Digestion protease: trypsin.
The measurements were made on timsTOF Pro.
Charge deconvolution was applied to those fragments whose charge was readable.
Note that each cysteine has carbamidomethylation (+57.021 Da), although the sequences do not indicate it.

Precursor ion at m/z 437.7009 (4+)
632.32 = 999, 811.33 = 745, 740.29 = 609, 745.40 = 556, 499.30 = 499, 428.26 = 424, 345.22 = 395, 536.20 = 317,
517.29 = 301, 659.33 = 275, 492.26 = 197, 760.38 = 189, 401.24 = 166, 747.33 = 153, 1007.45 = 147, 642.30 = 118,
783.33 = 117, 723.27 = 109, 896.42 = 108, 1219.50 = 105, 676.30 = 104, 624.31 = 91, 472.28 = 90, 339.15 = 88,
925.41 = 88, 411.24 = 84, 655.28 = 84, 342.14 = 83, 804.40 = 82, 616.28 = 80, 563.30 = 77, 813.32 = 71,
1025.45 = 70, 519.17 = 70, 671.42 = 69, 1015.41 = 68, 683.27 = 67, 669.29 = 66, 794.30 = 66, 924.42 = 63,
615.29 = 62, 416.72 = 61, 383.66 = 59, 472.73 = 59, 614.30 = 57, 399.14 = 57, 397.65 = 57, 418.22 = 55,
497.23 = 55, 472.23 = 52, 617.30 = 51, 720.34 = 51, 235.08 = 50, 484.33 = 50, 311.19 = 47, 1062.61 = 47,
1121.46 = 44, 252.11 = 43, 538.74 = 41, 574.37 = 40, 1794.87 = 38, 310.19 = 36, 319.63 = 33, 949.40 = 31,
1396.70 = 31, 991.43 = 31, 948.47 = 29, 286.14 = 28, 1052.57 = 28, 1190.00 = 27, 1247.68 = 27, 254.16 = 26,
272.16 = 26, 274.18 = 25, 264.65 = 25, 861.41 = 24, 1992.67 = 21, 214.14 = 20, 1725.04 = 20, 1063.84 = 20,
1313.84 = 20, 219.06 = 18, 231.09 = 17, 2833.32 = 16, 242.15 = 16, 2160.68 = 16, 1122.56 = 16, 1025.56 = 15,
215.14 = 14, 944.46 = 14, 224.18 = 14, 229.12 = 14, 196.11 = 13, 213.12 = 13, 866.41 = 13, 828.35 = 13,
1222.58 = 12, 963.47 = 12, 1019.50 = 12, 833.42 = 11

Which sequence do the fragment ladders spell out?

The precursor has m/z 437.7009 and charge 4+, which gives a neutral mass of 1746.774 Da.

y series, C-terminal end first, starting from the mass of water plus a proton (19.018):
y(n) 345.22: +326.20 = residues left unassigned
y(n) 492.26: +147.04 = M(+15.99)
y(n) 563.30: +71.04 = A
From the final y ion to the full peptide (MH+): 1184.48 = residues left unassigned

b series, read from the N-terminus, beginning at a proton (1.007):
b2 252.11: +251.10 = tentatively H + N, order unknown
b3 399.14: +147.03 = M(+15.99)
b4 536.20: +137.06 = H
b5 683.27: +147.07 = F
b6 740.29: +57.02 = G
b7 811.33: +71.04 = A
b8 924.42: +113.09 = L/I
b9 1025.45: +101.03 = T

Across the two ladders, b 1025.45 to the complement of y 563.30: 160.04 = C(+57.02)

Together the steps give [251.10]M(+15.99)HFGALTCAM(+15.99)[326.20], with each open stretch written as its mass. Each L may be isoleucine.

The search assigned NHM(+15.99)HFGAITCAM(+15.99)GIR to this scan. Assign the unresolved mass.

NH accounts for the 251.10 gap (calc. 251.102).
GIR accounts for the 326.20 gap (calc. 326.207).
The whole peptide comes to 1746.775 Da, against 1746.774 measured.

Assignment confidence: 0.99
Fragment ions:
235.08: b2-NH3
242.15: int. GAI
252.11: b2
342.14: b5 2+
345.22: y3
397.65: b7-NH3 2+
399.14: b3
428.26: y4-CH4SO
492.26: y4
499.30: y5-CH4SO
519.17: b4-NH3
536.20: b4
563.30: y5
655.28: a5
659.33: y6-CH4SO
676.30: b6-CH4SO
683.27: b5
723.27: b6-NH3
740.29: b6
747.33: b7-CH4SO
760.38: y7-CH4SO
783.33: a7
794.30: b7-NH3
811.33: b7
896.42: a8
924.42: b8
1007.45: b9-H2O
1025.45: b9